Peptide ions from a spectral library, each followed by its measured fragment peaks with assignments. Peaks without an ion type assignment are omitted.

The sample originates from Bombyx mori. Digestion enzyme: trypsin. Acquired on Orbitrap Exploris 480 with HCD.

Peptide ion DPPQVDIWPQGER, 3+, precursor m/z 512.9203
• 159.092 | 100 <imm. W>
• 175.119 | 25 <y1>
• 185.092 | 13 <a2>
• 226.119 | 20 <PQ internal>
• 293.652 | 20 <y5++>
• 361.186 | 12 <y3>
• 440.214 | 15 <PQVD internal>
• 472.217 | 6 <y4-NH3>
• 489.239 | 13 <y4>
• 537.268 | 11 <b5>
• 569.266 | 6 <y5-NH3>
• 586.296 | 78 <y5>
• 652.295 | 8 <b6>
• 765.380 | 20 <b7>
ID confidence: very strong

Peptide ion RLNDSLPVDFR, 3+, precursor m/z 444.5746
• 169.134 | 30 <PV-CO internal>
• 175.072 | 14 <DS-CO internal>
• 175.120 | 44 <y1>
• 197.129 | 19 <PV internal>
• 201.124 | 28 <SL internal>
• 203.066 | 20 <DS internal>
• 312.157 | 13 <PVD internal>
• 316.151 | 17 <DSL internal>
• 317.173 | 30 <y5++>
• 322.188 | 100 <y2>
• 384.234 | 11 <b3>
• 437.215 | 25 <y3>
• 499.264 | 73 <b4>
• 536.283 | 24 <y4>
• 568.285 | 36 <b5-H2O>
• 586.296 | 83 <b5>
• 588.315 | 12 <y10++>
• 633.337 | 89 <y5>
• 671.386 | 31 <a6>
• 699.383 | 20 <b6>
ID confidence: very strong

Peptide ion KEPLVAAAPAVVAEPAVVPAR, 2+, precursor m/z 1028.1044
• 183.150 | 6 <PL-CO internal>
• 211.145 | 14 <PL internal>
• 240.135 | 5 <b2-H2O>
• 258.146 | 5 <b2>
• 310.213 | 15 <PLV internal>
• 343.210 | 6 <y3>
• 381.251 | 11 <PLVA internal>
• 442.279 | 2 <y4>
• 452.288 | 12 <PLVAA internal>
• 468.284 | 4 <b4>
• 523.325 | 14 <PLVAAA internal>
• 539.356 | 3 <a5>
• 567.352 | 9 <b5>
• 638.387 | 7 <b6>
• 709.433 | 22 <b7>
• 752.469 | 4 <a8>
• 762.454 | 2 <b8-H2O>
• 780.464 | 22 <b8>
• 838.478 | 3 <y8>
• 899.535 | 3 <y19++>
• 909.519 | 6 <y9>
• 1008.587 | 8 <y10>
• 1047.621 | 2 <b11>
• 1107.657 | 4 <y11>
• 1178.691 | 3 <y12>
• 1275.745 | 100 <y13>
• 1346.783 | 29 <b14>
• 1417.821 | 23 <y15>
• 1488.858 | 32 <y16>
• 1587.927 | 9 <y17>
• 1798.073 | 4 <y19>
ID confidence: very strong

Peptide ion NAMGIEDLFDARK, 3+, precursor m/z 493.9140
• 158.093 | 100 <a2>
• 171.113 | 26 <GI internal>
• 186.088 | 39 <b2>
• 189.070 | 19 <MG internal>
• 215.139 | 12 <IE-CO internal>
• 243.135 | 16 <IE internal>
• 245.077 | 10 <ED internal>
• 317.129 | 10 <b3>
• 374.252 | 57 <y3>
• 488.249 | 16 <y8-H2O++>
• 489.280 | 42 <y4>
• 497.256 | 20 <y8++>
• 582.306 | 12 <y10++>
• 582.811 | 13 <y10++ isotope>
• 636.349 | 62 <y5>
• 749.435 | 32 <y6>
• 864.460 | 45 <y7>
• 975.494 | 13 <y8-H2O>
• 993.505 | 59 <y8>
• 1163.611 | 14 <y10>
ID confidence: very strong